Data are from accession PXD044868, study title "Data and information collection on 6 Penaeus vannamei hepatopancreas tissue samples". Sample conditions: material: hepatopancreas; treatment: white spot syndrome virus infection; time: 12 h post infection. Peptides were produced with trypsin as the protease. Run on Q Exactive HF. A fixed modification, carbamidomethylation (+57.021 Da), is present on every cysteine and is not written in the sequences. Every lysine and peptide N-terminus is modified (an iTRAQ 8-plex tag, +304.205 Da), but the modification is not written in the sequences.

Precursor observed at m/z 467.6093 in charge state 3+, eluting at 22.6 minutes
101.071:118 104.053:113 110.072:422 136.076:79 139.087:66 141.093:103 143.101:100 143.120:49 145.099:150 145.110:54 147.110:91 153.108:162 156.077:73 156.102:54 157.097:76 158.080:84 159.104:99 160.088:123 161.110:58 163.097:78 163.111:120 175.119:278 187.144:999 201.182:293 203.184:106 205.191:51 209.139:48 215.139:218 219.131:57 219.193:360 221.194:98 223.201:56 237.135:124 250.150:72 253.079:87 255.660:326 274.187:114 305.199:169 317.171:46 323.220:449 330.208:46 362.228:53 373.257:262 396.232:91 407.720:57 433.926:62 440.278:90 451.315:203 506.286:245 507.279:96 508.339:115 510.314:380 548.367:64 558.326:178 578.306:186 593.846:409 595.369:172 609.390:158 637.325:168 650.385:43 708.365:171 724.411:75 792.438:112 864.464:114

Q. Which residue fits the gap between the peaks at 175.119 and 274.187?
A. Gap 99.068: valine (V), residue mass 99.068.

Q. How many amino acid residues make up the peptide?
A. A total of 10 residues.

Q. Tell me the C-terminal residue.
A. Arginine [R].

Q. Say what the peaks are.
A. {"175.119": "y1 +R", "274.187": "y2 +V", "373.257": "y3 +V", "510.314": "y4 +H", "255.660": "y4++", "609.390": "y5 +V", "305.199": "y5++", "724.411": "y6 +D", "792.438": "b5", "864.464": "y8-H2O", "110.072": "immonium H"}

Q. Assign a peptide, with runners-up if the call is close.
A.
* TLASDVHVVR	99%